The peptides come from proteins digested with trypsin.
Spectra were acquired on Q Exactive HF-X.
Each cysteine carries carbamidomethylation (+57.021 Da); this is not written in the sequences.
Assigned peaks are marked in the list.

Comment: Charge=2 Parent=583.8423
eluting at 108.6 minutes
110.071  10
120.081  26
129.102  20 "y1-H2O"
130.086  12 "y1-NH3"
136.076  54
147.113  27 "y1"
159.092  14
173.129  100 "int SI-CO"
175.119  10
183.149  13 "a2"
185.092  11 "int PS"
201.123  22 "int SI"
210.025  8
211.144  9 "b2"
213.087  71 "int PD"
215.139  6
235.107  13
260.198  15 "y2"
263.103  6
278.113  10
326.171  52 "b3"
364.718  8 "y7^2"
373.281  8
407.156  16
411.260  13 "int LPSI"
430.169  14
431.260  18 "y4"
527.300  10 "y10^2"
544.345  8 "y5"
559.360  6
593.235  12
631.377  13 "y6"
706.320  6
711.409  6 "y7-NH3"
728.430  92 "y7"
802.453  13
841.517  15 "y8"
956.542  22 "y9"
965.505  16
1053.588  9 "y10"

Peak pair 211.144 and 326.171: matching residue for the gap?
The spacing comes out at 115.027. That corresponds to aspartate (D), residue mass 115.027.

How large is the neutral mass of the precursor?
It is 1165.670 Da, since (m/z − 1.00728) × 2 gives that value.

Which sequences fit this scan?
LPDLPSIGNLK (0.99)

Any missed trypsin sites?
None present.

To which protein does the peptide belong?
AP complex mu/sigma subunit domain-containing protein (DPMN_027210, A0A9D4RDE9, Dreissena polymorpha), residues 179 to 189.